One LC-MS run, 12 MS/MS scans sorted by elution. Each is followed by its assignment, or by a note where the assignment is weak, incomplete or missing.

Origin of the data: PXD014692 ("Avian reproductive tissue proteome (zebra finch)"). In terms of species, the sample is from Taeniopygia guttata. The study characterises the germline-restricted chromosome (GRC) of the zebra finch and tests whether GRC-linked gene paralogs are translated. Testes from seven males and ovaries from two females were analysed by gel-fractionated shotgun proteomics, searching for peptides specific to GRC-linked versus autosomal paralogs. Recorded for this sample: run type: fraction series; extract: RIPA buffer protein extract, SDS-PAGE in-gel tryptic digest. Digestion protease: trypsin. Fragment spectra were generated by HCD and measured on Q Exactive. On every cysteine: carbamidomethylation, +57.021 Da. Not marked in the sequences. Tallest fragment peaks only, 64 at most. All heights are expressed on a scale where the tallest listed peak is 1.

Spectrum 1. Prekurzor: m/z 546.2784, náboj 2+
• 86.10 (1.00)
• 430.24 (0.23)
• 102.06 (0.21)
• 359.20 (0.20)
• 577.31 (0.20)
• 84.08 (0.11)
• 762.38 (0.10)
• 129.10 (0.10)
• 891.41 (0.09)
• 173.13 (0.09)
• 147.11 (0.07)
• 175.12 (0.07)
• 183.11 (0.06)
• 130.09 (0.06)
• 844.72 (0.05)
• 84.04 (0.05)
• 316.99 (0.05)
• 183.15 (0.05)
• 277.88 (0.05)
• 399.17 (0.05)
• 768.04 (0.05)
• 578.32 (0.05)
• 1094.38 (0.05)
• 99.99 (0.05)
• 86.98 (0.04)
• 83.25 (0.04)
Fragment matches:
ion	m/z
y1	175.12
y3	359.20
y4	430.24
y5	577.31
y7	762.38
y8	891.41
b2-18	183.11
a2	173.13
imm(E-18)	84.04
imm(L/I)	86.10
imm(E)	102.06
Peptide candidates:
1) LSENAFAPSR (95%)
Mass error: +1.4 ppm

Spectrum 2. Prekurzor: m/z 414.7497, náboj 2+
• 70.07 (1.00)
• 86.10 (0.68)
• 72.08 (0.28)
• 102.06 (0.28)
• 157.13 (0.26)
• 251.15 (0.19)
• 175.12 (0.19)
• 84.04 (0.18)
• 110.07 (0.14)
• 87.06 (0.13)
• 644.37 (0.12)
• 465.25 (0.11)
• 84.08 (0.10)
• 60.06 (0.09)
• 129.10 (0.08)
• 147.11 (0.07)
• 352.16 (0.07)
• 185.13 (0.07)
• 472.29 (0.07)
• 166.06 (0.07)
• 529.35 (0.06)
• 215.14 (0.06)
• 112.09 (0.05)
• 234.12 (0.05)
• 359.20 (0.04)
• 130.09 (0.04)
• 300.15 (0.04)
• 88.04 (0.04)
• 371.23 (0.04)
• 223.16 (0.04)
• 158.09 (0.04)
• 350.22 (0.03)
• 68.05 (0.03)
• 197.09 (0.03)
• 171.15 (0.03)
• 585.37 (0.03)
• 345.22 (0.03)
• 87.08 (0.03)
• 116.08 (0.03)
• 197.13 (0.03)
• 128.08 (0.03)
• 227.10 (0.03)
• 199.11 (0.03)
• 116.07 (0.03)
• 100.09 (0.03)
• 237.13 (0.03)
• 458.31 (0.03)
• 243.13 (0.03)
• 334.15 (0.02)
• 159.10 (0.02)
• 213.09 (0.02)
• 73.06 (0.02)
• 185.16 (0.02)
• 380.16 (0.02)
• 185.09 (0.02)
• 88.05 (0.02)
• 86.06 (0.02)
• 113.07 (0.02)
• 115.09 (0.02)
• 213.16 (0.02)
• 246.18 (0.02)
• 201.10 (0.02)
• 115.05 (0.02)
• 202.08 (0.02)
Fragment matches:
ion	m/z
y1	175.12
y3	345.22
y4	458.31
y5	529.35
y6	644.37
b2	185.13
b3	300.15
y1-17	158.09
a2	157.13
imm(V)	72.08
imm(L/I)	86.10
imm(D)	88.04
imm(R-17)	112.09
Peptide candidates:
1) ALDALVAR (70%)

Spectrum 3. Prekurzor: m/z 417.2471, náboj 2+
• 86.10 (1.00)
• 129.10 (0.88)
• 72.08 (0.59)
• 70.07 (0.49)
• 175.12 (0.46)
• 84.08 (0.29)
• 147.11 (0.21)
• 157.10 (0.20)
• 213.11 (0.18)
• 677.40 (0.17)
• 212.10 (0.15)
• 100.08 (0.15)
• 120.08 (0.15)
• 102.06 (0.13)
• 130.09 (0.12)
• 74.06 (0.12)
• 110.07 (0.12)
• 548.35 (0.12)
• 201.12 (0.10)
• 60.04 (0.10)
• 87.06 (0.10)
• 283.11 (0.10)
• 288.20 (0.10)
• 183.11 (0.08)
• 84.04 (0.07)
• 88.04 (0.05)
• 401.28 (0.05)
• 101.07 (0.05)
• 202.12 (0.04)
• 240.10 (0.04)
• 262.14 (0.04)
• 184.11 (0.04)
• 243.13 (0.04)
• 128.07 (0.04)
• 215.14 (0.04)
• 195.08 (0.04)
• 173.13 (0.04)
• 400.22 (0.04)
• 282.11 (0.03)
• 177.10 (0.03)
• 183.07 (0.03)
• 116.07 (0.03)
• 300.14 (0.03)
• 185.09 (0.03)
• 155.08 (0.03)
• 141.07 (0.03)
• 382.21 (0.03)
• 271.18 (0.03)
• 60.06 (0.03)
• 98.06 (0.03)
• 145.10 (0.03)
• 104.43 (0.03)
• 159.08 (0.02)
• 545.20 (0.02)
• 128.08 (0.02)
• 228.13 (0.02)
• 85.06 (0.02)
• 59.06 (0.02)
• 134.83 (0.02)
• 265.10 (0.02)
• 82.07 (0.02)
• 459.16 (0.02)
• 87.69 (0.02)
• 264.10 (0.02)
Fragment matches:
ion	m/z
y1	175.12
y2	288.20
y3	401.28
y4	548.35
y5	677.40
b2	157.10
y2-17	271.18
a2	129.10
imm(V)	72.08
imm(E-18)	84.04
imm(L/I)	86.10
imm(E)	102.06
imm(F)	120.08
Peptide candidates:
1) GVEFILR (75%)

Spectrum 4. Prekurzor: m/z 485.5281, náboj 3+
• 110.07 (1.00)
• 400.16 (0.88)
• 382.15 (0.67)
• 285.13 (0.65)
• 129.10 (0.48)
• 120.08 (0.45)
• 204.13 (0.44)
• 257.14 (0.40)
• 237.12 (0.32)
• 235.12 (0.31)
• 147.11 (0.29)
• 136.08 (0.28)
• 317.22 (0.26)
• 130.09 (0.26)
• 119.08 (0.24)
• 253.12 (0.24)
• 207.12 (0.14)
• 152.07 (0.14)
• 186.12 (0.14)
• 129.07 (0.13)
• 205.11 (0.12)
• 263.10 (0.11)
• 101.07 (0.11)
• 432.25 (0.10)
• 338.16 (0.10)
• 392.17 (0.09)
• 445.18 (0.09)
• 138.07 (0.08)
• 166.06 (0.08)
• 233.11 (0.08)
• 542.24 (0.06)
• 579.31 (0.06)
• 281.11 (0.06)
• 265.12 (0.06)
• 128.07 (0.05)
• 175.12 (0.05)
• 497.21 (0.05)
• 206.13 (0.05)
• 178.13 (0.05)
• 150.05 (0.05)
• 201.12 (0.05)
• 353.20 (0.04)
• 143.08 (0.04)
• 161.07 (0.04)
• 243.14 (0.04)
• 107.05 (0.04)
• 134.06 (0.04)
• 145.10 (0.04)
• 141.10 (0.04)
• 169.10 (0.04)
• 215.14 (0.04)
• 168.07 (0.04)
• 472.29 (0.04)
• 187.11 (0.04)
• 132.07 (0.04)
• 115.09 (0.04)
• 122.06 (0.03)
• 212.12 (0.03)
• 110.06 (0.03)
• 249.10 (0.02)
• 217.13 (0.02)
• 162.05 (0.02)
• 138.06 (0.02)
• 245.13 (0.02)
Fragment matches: nothing assigned
Peptide candidates: unassigned

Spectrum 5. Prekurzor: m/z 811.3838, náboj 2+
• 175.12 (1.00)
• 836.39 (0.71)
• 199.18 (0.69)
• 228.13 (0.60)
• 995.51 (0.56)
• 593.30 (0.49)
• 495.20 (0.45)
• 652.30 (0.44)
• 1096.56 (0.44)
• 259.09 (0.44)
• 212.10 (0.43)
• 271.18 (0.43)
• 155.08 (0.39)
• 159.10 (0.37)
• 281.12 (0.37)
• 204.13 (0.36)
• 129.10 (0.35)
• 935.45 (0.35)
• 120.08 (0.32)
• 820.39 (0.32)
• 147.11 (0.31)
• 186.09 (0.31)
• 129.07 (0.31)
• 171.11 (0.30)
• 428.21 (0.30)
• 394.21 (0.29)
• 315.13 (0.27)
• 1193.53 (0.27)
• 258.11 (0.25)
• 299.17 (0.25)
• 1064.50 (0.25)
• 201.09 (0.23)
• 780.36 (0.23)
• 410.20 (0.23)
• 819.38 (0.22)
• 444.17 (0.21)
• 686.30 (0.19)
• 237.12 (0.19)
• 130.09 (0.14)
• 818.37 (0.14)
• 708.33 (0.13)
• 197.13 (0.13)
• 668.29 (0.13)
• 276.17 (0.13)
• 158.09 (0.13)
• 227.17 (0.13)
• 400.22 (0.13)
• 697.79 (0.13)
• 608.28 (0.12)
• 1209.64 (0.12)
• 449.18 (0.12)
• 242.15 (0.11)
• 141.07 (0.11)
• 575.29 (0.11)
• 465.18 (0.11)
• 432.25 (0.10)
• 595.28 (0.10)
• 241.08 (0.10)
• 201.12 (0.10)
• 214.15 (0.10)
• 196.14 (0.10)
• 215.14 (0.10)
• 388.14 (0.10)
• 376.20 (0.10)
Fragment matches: nothing assigned
Peptide candidates: unassigned

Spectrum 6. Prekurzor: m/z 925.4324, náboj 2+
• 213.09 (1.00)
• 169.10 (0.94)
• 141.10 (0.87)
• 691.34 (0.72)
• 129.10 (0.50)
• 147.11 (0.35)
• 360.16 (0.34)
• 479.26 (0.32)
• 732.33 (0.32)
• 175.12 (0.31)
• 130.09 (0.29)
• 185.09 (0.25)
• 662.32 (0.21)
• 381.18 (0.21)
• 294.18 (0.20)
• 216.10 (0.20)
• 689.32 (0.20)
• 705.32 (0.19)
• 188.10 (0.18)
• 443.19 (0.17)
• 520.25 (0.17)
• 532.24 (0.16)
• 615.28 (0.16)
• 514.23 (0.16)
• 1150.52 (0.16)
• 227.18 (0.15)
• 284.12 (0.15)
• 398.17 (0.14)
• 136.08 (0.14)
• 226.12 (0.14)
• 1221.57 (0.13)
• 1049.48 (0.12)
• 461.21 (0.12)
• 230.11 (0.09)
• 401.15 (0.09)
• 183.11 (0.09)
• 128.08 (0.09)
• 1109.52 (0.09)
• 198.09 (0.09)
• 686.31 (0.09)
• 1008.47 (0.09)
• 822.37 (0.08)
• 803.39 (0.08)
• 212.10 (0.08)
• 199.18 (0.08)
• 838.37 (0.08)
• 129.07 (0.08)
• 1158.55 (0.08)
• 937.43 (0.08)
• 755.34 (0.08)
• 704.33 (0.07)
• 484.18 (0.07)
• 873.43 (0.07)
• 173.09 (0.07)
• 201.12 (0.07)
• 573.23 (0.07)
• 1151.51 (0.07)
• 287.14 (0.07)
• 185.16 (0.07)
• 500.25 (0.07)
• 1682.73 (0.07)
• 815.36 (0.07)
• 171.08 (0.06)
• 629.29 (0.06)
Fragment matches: nothing assigned
Peptide candidates: none found

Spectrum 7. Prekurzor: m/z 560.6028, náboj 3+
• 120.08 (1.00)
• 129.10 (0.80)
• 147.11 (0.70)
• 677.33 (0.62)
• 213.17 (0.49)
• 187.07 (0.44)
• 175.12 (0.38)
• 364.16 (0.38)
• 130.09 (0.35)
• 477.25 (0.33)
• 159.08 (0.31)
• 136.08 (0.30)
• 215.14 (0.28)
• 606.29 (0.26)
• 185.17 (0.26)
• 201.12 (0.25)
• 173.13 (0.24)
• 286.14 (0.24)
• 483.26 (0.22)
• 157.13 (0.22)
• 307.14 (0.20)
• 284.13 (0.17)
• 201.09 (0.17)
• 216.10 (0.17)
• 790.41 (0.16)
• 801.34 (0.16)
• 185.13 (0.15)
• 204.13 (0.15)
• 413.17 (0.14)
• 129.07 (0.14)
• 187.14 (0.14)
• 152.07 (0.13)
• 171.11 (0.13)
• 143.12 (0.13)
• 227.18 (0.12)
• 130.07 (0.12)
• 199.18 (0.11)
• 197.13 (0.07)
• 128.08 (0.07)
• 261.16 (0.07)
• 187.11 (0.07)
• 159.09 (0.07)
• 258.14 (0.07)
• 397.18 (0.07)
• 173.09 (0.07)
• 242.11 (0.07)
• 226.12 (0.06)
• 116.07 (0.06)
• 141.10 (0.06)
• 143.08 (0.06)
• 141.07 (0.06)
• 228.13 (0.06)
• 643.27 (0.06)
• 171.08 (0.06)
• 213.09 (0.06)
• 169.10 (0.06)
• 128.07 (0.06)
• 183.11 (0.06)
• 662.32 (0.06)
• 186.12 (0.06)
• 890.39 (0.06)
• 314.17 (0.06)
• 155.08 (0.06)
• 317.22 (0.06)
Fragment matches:
ion	m/z
y1	147.11
y2	307.14
y3	364.16
y4	477.25
y5	606.29
y6	677.33
y7	790.41
b9	890.39
y1-18	129.10
y1-17	130.09
b6-18	643.27
b8-18	801.34
int. PDA	284.13
int. IAE	314.17
int. PDAE	413.17
imm(F)	120.08
Peptide candidates:
1) FPDAETASAIAELGCK (90%)
Mass error: -0.4 ppm

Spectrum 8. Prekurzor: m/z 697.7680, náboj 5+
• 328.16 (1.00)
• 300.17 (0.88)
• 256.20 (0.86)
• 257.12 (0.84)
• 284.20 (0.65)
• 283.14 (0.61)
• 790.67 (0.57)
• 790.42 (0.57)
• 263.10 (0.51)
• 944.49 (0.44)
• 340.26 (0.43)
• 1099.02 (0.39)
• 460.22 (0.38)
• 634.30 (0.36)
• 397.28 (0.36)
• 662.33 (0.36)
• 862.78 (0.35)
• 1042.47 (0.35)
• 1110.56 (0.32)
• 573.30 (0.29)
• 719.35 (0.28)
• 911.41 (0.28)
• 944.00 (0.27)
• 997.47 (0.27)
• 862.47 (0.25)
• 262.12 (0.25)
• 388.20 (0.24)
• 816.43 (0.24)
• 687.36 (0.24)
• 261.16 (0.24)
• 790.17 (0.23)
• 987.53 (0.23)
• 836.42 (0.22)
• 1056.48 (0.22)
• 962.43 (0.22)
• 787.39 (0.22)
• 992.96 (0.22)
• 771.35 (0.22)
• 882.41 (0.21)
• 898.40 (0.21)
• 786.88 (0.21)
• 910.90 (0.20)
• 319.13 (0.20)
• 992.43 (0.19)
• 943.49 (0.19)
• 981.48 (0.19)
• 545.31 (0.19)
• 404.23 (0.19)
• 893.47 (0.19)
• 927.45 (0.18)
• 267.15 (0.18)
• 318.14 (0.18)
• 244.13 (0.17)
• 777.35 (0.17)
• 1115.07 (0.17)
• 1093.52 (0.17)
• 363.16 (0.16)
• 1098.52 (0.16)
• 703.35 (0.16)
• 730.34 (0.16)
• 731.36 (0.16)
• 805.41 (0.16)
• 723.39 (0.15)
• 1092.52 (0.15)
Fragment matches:
ion	m/z
y2	261.16
y6	634.30
y7	771.35
y9	927.45
y10	1056.48
y14^2	730.34
y15^2	786.88
y16^2	836.42
y18^2	943.49
y21^2	1115.07
y25^3	862.47
b4	257.12
b5	328.16
b9	787.39
y2-17	244.13
a5	300.17
int. VLA	284.20
int. TFN	363.16
int. IVLA	397.28
int. PTFN	460.22
int. PTFNI	573.30
y18^2 M+1	944.00
Peptide candidates:
1) GAAGAPTFNITAAITNKTIVLAM(+15.99)GKEGVHGGCVNK (90%)
Mass error: +2.0 ppm

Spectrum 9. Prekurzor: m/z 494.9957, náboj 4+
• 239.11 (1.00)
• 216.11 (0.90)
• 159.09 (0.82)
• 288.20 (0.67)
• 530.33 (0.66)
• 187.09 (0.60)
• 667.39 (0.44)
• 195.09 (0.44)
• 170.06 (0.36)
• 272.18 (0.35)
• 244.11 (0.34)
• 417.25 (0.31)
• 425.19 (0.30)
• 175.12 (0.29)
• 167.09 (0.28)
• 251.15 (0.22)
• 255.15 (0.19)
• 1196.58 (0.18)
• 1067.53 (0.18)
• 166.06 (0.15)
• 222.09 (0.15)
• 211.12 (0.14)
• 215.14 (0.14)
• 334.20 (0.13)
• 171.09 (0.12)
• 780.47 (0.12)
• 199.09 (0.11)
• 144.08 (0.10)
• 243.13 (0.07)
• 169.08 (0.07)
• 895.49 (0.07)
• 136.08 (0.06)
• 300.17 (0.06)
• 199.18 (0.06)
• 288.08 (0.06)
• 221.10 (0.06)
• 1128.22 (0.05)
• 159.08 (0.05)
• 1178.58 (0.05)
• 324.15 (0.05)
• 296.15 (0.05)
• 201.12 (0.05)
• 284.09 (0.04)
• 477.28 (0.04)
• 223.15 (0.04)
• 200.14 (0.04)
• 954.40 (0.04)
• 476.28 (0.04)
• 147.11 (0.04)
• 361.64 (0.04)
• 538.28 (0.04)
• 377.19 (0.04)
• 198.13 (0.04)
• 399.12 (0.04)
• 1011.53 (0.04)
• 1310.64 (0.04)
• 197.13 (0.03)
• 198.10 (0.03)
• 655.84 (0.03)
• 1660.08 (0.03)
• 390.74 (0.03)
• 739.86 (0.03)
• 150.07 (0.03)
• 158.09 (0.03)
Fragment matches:
ion	m/z
y1	175.12
y2	288.20
y3	417.25
y4	530.33
y5	667.39
y5^2	334.20
y6	780.47
y6^2	390.74
y7	895.49
y9	1067.53
y10	1196.58
b2	244.11
y1-17	158.09
y10-18	1178.58
y12-17^2	739.86
a2	216.11
int. TH-28	211.12
int. LE-28	215.14
int. TH-18	221.10
int. LH-28	223.15
int. TH	239.11
int. LE	243.13
int. LH	251.15
int. WL-28	272.18
int. GDD	288.08
int. HW-28	296.15
int. WL	300.17
int. HW	324.15
int. WTH	425.19
imm(W)	159.09
Peptide candidates:
1) GWTHWLEGDDLHLELR (99%)
Mass error: -0.2 ppm

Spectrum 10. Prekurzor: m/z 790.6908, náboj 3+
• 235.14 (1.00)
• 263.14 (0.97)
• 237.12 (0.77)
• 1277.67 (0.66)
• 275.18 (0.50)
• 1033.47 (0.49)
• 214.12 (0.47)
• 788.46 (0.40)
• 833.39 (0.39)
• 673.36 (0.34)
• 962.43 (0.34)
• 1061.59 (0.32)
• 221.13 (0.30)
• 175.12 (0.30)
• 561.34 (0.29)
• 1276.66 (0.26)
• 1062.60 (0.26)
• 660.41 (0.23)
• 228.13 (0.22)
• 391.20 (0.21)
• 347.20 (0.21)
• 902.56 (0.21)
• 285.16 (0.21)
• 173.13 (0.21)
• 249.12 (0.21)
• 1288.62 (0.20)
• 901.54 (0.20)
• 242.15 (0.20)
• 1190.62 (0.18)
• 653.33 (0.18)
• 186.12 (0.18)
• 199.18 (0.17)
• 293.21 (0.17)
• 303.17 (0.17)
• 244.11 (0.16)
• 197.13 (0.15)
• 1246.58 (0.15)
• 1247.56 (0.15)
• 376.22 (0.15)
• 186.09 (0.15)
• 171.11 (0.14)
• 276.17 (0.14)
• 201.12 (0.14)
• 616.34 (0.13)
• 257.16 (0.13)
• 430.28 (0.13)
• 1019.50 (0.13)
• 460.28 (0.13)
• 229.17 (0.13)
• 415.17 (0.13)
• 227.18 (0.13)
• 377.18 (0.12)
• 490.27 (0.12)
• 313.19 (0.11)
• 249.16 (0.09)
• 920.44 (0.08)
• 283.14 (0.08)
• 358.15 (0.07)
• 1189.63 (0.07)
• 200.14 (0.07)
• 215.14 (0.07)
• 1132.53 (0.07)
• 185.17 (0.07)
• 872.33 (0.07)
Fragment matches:
ion	m/z
y2	237.12
b2	263.14
b3	376.22
b4	490.27
b5	653.33
b10	1247.56
a2	235.14
int. YIN	391.20
int. GWNG	415.17
Peptide candidates:
1) VYINYFDM(+15.99)NAANVGWNGSTFA (90%)
Mass error: +3.5 ppm

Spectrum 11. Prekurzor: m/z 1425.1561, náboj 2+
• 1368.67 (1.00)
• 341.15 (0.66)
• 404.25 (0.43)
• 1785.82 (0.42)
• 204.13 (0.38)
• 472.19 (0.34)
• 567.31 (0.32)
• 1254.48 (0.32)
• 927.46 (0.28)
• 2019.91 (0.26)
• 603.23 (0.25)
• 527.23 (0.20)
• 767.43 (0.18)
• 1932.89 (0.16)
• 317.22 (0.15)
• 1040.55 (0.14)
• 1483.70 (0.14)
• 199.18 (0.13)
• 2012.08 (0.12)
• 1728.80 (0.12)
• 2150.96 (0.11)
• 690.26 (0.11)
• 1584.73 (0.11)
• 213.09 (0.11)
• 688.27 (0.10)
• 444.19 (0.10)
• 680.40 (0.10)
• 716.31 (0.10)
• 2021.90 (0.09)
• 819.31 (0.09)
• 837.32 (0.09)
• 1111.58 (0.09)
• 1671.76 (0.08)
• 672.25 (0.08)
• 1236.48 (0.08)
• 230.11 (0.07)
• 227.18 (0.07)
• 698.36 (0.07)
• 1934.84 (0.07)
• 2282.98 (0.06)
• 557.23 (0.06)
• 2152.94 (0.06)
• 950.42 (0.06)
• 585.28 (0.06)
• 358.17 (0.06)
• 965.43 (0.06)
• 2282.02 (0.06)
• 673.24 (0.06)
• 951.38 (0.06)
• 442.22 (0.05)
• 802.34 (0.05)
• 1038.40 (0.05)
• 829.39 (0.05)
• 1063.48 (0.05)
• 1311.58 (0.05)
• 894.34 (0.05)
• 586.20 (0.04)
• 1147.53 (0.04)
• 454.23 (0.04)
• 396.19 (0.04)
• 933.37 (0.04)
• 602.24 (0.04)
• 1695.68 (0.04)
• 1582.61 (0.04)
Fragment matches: nothing assigned
Peptide candidates: not identified

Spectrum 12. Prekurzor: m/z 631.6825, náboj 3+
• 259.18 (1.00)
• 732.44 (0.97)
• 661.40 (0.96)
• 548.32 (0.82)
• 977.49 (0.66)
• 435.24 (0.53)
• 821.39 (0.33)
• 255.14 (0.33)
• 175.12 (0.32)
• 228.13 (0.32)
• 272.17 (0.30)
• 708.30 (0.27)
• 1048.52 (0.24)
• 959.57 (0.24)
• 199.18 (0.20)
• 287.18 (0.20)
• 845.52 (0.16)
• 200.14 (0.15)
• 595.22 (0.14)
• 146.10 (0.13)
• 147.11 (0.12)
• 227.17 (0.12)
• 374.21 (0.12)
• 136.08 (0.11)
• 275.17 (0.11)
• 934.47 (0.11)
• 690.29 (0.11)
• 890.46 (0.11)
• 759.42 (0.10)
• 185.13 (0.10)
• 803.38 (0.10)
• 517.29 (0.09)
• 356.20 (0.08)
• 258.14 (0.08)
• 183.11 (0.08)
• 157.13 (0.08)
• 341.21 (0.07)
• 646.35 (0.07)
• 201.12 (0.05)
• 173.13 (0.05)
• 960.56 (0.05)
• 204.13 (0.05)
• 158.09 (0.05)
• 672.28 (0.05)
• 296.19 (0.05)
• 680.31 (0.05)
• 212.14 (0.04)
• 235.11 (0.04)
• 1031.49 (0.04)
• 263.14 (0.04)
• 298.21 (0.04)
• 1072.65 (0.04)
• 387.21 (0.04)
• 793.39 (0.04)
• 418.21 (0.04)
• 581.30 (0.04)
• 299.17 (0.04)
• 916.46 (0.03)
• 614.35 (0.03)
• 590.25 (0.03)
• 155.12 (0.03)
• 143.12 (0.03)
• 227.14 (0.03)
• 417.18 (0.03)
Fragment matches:
ion	m/z
y1	175.12
y2	272.17
y3	435.24
y4	548.32
y5	661.40
y6	732.44
y7	845.52
y8	959.57
y9	1072.65
b2	201.12
b5	595.22
b6	708.30
b7	821.39
b8	934.47
b9	1048.52
y1-17	158.09
y2-17	255.14
y3-17	418.21
b2-18	183.11
b4-18	417.18
b6-18	690.29
b7-18	803.38
b8-18	916.46
b9-17	1031.49
a2	173.13
a6	680.31
a7	793.39
int. LA-28	157.13
int. LA	185.13
int. LL-28	199.18
int. LN-28	200.14
int. LL	227.17
int. LN	228.13
int. LAL	298.21
int. NLA	299.17
int. LLN	341.21
int. LYP	374.21
int. CLL	387.21
imm(Y)	136.08
Peptide candidates:
1) LSSM(+15.99)CLLLNLALLYPR (99%)
Mass error: -0.4 ppm